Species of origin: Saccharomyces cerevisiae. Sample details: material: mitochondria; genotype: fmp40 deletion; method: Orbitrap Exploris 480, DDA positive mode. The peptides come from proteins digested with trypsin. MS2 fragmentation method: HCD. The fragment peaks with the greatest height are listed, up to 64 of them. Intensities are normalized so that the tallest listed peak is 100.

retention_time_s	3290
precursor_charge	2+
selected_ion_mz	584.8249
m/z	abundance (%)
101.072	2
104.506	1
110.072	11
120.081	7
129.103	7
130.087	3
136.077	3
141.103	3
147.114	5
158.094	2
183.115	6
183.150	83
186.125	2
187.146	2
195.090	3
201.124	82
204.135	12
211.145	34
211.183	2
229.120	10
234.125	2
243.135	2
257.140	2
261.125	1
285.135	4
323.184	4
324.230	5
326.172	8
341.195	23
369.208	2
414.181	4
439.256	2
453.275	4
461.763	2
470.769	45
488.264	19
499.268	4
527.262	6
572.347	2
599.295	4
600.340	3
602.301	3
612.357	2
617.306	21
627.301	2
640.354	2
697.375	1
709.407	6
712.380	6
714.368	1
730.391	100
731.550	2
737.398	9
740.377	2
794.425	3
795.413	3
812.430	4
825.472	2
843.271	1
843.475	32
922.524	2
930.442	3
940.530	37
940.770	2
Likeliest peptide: DLPILEFHGK
Assignment confidence: 0.99
PTMs: none
Chemical formula: C55H85N13O15
Monoisotopic mass: 1167.6288 Da
Precursor error: +5.5 ppm
Source protein: ATP-dependent RNA helicase MSS116, mitochondrial (MSS116, P15424)
Protein positions: 400-409
Protein's organism: Saccharomyces cerevisiae
Order taken from the database: D1-L2
Matched peaks: 110.072 (immonium H), 120.081 (immonium F), 129.103 (y1-H2O), 130.087 (y1-NH3), 147.114 (y1), 183.150 (int LP-CO), 186.125 (y2-H2O), 195.090 (int HG), 201.124 (a2), 204.135 (y2), 211.145 (int LP), 229.120 (b2), 243.135 (int LE), 257.140 (int FH-CO), 285.135 (int FH), 323.184 (y3-H2O), 324.230 (int LPI), 326.172 (b3), 341.195 (y3), 414.181 (int EFH), 439.256 (b4), 453.275 (int PILE), 461.763 (y8-H2O^2), 470.769 (y8^2), 488.264 (y4), 527.262 (int LEFH), 599.295 (y5-H2O), 600.340 (int PILEF), 617.306 (y5), 712.380 (y6-H2O), 730.391 (y6), 737.398 (int PILEFH), 825.472 (y7-H2O), 843.475 (y7), 922.524 (y8-H2O), 940.530 (y8)